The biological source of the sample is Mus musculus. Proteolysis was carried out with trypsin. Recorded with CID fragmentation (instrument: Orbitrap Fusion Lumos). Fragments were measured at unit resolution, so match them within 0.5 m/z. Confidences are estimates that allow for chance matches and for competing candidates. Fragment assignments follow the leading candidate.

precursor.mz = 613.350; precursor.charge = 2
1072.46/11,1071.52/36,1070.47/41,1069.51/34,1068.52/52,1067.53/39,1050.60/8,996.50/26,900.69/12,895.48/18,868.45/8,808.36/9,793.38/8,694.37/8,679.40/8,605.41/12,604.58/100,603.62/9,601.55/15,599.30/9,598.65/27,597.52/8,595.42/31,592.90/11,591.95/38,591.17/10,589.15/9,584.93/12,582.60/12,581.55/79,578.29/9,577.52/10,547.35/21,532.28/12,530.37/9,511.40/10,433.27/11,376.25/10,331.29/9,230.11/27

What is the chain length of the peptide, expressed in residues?
Peptide length = 7 residues.

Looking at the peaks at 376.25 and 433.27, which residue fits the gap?
The gap comes to 57.02. The residue that fits is glycine (G), residue mass 57.02.

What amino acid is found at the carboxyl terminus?
The residue is lysine (K).

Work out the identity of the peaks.
376.25 is y1 +K[+229.1629]; 433.27 is y2 +G; 547.35 is y3 +N; 694.37 is y4 +F; 808.36 is y5 +N; 895.48 is y6 +S; 331.29 is b1 +[+229.1629]-T; 532.28 is b3 +SN; 679.40 is b4 +F; 793.38 is b5 +N; 530.37 is y3-NH3; 604.58 is parent-H2O++

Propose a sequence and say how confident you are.
[+229.1629]-TSNFNGK[+229.1629]
Posterior probability: 0.99
Alternative assignments: none close

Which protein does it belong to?
Ribosome quality control complex subunit NEMF (Nemf, Q8CCP0), residues 239 to 245.

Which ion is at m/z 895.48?
m/z 895.48: y6, the last 6 residues (SNFNGK), charge 1+.